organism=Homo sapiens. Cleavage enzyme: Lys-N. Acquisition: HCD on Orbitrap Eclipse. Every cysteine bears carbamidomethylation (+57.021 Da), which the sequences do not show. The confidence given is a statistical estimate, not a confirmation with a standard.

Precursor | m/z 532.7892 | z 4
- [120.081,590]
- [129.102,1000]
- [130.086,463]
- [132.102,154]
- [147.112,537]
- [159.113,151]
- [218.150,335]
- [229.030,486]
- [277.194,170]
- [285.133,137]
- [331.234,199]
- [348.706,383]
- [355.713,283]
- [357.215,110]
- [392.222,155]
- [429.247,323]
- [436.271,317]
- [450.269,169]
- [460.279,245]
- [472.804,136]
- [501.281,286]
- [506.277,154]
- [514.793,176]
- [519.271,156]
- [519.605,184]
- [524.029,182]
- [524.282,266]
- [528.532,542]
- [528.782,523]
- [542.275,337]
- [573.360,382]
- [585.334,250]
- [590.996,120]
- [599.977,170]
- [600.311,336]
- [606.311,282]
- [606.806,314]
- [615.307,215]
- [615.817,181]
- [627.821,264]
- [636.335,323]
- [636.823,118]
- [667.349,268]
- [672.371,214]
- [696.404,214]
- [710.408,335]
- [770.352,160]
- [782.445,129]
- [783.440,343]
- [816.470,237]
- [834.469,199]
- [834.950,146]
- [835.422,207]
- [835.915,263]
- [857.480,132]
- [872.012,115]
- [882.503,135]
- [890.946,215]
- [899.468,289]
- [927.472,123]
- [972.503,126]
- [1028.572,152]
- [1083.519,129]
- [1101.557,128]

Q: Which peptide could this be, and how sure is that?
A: {"KSRLLDSVEQDFHLEIAK": "confident, 99%"}

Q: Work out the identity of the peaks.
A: 120.081 [Imm-F]; 129.102 [y1-H2O]; 130.086 [y1-NH3]; 147.112 [y1]; 218.150 [y2]; 285.133 [FH internal]; 331.234 [y3]; 348.706 [b6-NH3(2+)]; 355.713 [y6(2+)]; 357.215 [b6(2+)]; 392.222 [b7-NH3(2+)]; 429.247 [y7(2+)]; 450.269 [b8(2+)]; 460.279 [y4]; 506.277 [b9-NH3(2+)]; 514.793 [b9(2+)]; 519.271 [b13(3+)]; 519.605 [b13(3+) M+1]; 528.532 [parent-NH3(4+)]; 528.782 [parent-NH3(4+) M+1]; 542.275 [y9-NH3(2+)]; 573.360 [y5]; 599.977 [b15(3+)]; 600.311 [b15(3+) M+1]; 606.311 [y10-H2O(2+)]; 606.806 [y10-NH3(2+)]; 615.307 [y10(2+)]; 627.821 [b11-NH3(2+)]; 636.335 [b11(2+)]; 667.349 [y17(3+)]; 696.404 [b6-NH3]; 710.408 [y6]; 782.445 [b7-H2O]; 783.440 [b7-NH3]; 834.950 [b14(2+)]; 857.480 [y7]; 882.503 [b8-NH3]; 890.946 [b15-NH3(2+)]; 899.468 [b15(2+)]; 972.503 [y8]; 1028.572 [b9]

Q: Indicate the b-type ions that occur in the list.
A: b6, b8, b9, b11, b13, b14 and b15.

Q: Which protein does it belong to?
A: Twinfilin-2 (TWF2, Q6IBS0), residues 276 to 293.